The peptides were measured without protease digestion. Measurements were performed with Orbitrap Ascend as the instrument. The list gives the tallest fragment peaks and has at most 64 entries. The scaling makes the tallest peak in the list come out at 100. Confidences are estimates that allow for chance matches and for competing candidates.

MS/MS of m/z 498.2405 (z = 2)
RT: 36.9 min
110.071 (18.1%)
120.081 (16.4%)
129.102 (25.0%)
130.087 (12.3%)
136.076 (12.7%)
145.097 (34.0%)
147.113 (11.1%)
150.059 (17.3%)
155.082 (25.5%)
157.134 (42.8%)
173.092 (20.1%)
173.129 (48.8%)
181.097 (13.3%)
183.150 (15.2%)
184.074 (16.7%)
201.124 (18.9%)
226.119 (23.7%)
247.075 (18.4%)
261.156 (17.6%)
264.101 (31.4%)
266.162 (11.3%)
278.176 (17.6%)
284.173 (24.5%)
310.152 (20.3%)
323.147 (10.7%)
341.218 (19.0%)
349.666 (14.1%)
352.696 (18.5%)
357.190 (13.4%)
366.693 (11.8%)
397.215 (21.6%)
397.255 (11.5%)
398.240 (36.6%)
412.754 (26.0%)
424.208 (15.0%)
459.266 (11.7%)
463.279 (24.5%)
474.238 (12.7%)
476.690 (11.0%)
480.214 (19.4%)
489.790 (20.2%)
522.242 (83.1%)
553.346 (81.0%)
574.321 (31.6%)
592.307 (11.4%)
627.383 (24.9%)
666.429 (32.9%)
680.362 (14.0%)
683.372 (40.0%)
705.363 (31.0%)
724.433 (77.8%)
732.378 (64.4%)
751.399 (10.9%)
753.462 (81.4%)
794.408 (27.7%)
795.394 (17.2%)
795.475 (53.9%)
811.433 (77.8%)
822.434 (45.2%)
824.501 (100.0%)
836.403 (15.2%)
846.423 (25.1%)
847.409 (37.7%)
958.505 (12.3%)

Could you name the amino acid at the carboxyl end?
Methionine, symbol M.

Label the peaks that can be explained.
y1 150.06
y2 264.10
y4 474.24
b5 522.24
b6^2 310.15
b7 732.38
b7^2 366.69
b8 846.42
y2-17 247.08
immonium H 110.07

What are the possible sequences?
AQHGQPLNM
Probability correct: 0.98
Alternatives: none
Likely co-fragmented peptide: ATASLGVIHK, 2+, precursor 498.80. Ions: y1 147.11, b2 173.09, y2 284.17, y3 397.26, y5 553.35, y6 666.43, y7 753.46, y8 824.50